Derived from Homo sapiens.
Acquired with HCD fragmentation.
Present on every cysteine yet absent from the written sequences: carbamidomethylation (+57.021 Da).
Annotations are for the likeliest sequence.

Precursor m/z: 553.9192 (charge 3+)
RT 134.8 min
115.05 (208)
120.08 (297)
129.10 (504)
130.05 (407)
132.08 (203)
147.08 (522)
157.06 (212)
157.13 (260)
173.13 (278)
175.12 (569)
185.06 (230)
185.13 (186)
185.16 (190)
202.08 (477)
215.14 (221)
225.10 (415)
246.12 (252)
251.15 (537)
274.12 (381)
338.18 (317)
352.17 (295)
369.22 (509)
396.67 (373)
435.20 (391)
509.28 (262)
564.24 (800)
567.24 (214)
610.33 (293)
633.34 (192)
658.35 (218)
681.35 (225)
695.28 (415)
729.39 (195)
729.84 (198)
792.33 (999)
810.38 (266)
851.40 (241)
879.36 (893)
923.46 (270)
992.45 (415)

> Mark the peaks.
175.12 -> y1; 435.20 -> y3; 564.24 -> y4; 695.28 -> y5; 792.33 -> y6; 396.67 -> y6^2; 879.36 -> y7; 992.45 -> y8; 729.84 -> y12^2; 202.08 -> b2; 185.06 -> b2-NH3; 225.10 -> int SH; 251.15 -> int HL; 338.18 -> int LSH

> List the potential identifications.
#1 SNELSHLSPMEMER: 99%

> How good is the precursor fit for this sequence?
theoretical_mz=553.9204; error=-2.1 ppm.

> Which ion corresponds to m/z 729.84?
The ion observed at m/z 729.84 is y12^2. It represents the last 12 residues (ELSHLSPMEMER), charge 2+.

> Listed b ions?
b2.